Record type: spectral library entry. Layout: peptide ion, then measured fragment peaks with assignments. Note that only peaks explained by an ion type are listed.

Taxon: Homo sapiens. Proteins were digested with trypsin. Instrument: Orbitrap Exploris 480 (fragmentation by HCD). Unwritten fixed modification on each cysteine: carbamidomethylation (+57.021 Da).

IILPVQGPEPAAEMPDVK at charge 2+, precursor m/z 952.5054
199.181	63	a2
227.176	100	b2
246.182	39	y2
310.213	11	LPV internal
325.188	61	PVQ internal
340.260	14	b3
382.210	17	PVQG internal
458.262	49	y4
589.299	18	y5
684.828	11	y13++
782.890	31	y15++
789.384	13	y7
839.435	11	y16++
957.472	42	y9
958.475	49	y9 iso1
1183.571	34	y11
1240.592	56	y12
1351.627	20	y13-NH3
1564.779	21	y15
P(correct): 0.90

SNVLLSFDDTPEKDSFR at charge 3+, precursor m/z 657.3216
175.120	20	y1
185.056	10	b2-NH3
199.181	11	LL-CO internal
201.124	10	LS internal
202.083	100	b2
213.160	9	VL internal
227.176	8	LL internal
301.151	42	b3
350.135	12	SFD internal
409.220	14	y3
414.236	9	b4
439.723	8	y7++
490.246	10	y8++
605.272	8	y10++
678.809	17	y11++
722.324	52	y12++
772.866	27	b14-NH3++
778.867	45	y13++
835.409	29	y14++
878.438	51	y7
979.487	15	y8
1094.514	12	y9
1209.540	16	y10
1443.639	10	y12
P(correct): 0.99